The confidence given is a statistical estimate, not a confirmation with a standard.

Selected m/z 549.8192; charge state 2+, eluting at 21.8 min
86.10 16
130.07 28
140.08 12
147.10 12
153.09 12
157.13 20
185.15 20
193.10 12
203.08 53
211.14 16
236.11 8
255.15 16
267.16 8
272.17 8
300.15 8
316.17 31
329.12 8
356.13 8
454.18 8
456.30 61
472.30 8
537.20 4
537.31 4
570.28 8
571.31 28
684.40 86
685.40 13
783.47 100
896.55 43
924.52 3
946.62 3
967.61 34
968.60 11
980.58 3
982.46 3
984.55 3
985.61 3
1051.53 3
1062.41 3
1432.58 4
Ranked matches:
1) MALVLDALPR | confident, 99%
Modifications: none | Chemical formula: C49H87N13O13S | Matched intensity: 62% | Bond coverage: 7 of 9 | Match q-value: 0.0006 | Protein match: Flotillin-2 (FLOT2, A6QLR4) | Organism: Bos taurus
Annotated peaks:
272.17,y2
456.30,y4
571.31,y5
684.40,y6
783.47,y7
896.55,y8
203.08,b2
316.17,b3
924.52,b9
255.15,y2-NH3
300.15,internal LDA
86.10,Imm-L/I

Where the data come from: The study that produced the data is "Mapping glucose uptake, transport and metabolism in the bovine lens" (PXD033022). Source species: Bos taurus. The protease used was trypsin. Note that the instrument was TripleTOF 5600.